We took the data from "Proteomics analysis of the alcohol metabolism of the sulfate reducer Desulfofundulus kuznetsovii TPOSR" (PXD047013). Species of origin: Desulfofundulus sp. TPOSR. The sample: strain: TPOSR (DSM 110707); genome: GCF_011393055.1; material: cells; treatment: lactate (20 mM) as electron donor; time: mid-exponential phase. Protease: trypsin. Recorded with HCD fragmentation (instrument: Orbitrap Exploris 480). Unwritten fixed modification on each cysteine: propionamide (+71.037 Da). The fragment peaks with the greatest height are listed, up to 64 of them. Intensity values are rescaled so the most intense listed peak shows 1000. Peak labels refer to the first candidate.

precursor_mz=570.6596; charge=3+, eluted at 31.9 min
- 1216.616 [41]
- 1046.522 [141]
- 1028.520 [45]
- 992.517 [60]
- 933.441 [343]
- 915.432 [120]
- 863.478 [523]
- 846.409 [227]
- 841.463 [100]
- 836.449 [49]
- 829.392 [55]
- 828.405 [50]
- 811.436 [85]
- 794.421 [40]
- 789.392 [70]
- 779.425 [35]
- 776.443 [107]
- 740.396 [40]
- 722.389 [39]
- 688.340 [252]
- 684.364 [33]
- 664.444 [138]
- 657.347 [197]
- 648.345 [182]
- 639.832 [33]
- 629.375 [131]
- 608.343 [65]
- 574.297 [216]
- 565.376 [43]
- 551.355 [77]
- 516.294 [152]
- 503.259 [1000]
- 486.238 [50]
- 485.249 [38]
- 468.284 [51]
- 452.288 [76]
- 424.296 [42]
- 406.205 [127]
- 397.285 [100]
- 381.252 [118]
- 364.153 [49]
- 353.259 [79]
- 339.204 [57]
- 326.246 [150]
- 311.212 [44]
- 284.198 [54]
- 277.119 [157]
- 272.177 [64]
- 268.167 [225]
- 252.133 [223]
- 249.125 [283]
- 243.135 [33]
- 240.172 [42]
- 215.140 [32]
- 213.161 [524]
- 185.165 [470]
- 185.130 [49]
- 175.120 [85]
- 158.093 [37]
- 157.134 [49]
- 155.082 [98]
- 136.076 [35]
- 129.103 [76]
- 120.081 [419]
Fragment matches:
mz,ion
175.120,y1
406.205,y4
503.259,y5
252.133,y5++
574.297,y6
688.340,y7
789.392,y8
846.409,y9
933.441,y10
1046.522,y11
657.347,y14++
213.161,b2
326.246,b3
397.285,b4
551.355,b6
664.444,b7
158.093,y1-NH3
485.249,y5-H2O
828.405,y9-H2O
915.432,y10-H2O
1028.520,y11-H2O
648.345,y14-H2O++
740.396,y16-H2O++
185.165,a2
155.082,int PG
157.134,int IA-CO
185.130,int IA
268.167,int PGL
284.198,int VIA
339.204,int IAPG
381.252,int VIAP
468.284,int PGLLS
Suggested sequence: LVIAPGLLSGTNAPSSGR - almost certain
Mods: none | Elemental formula: C74H128N22O24 | Monoisotopic mass: 1708.9472 Da | Precursor mass error: +5.7 ppm | Matched intensity: 64% | Backbone bonds with an ion: 13 of 17 | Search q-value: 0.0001 | Stretches of unproven order: L1-V2, P5-G6, S15-G17